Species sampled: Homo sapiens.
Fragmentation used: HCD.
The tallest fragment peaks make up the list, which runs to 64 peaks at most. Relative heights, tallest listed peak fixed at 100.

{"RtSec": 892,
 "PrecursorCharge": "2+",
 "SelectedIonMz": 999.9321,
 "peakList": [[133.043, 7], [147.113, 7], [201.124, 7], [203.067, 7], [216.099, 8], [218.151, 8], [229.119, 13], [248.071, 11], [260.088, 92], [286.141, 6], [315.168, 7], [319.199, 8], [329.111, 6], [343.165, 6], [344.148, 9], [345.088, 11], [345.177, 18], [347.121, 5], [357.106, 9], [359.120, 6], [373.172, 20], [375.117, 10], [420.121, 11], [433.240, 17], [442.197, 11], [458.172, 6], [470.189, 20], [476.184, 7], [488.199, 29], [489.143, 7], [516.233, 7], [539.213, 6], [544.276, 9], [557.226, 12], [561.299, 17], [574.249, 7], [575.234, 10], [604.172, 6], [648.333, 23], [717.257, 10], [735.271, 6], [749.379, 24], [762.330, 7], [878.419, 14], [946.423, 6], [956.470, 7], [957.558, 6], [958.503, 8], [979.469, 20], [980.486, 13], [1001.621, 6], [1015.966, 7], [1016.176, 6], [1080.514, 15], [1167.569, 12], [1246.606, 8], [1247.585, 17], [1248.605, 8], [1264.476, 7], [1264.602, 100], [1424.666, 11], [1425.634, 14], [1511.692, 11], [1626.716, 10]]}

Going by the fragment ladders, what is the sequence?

The 2+ precursor ion, m/z 999.9321, has neutral mass 1997.850 Da.

The y ions, taken from the C-terminus, build up from water plus a proton (19.018):
y1 147.113: +128.095 = K
y2 218.151: +71.038 = A
y3 319.199: +101.048 = T
y4 433.240: +114.041 = N
y5 561.299: +128.059 = Q
y6 648.333: +87.034 = S
y7 749.379: +101.046 = T
y8 878.419: +129.040 = E
y9 979.469: +101.050 = T
y10 1080.514: +101.045 = T
y12 1264.602: +184.088 = maybe P + S; order not shown
Step from the final y ion to the whole peptide (MH+): 734.25 = an unread stretch

b-ion series, N-terminus onward, starting at 1.007 (a proton):
b? 260.088: +259.081 = maybe C(+57.02) + V, or M + Q; order not shown
b? 373.172: +113.084 = L/I
b? 488.199: +115.027 = D
b? 575.234: +87.035 = S

From b 575.234, y 1264.602 and the neutral mass: 160.03 = C(+57.02)

These singly charged ions give only part of the sequence: [259.081]LDSC(+57.02)[184.088]TTETSQNTAK. Each L may be isoleucine.

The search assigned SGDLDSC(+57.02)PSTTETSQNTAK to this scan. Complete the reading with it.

259.081 Da is SGD, whose residues add up to 259.080.
184.088 Da is PS, whose residues add up to 184.085.
Whole peptide: calculated 1997.848 Da, measured 1997.850.

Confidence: firm
Assigned peaks:
* 133.043 = immonium C(cam)
* 147.113 = y1
* 201.124 = y2-NH3
* 203.067 = internal-DS
* 216.099 = internal-SQ
* 218.151 = y2
* 229.119 = internal-DL
* 248.071 = internal-SC(+57.02)
* 260.088 = b3
* 286.141 = internal-GDL
* 319.199 = y3
* 344.148 = internal-DLD
* 345.177 = a4
* 373.172 = b4
* 433.240 = y4
* 470.189 = b5-H2O
* 476.184 = internal-LDSC(+57.02)
* 488.199 = b5
* 516.233 = internal-PSTTE
* 544.276 = y5-NH3
* 557.226 = b6-H2O
* 561.299 = y5
* 575.234 = b6
* 648.333 = y6
* 717.257 = b7-H2O
* 749.379 = y7
* 878.419 = y8
* 979.469 = y9
* 1080.514 = y10
* 1247.585 = y12-NH3
* 1264.602 = y12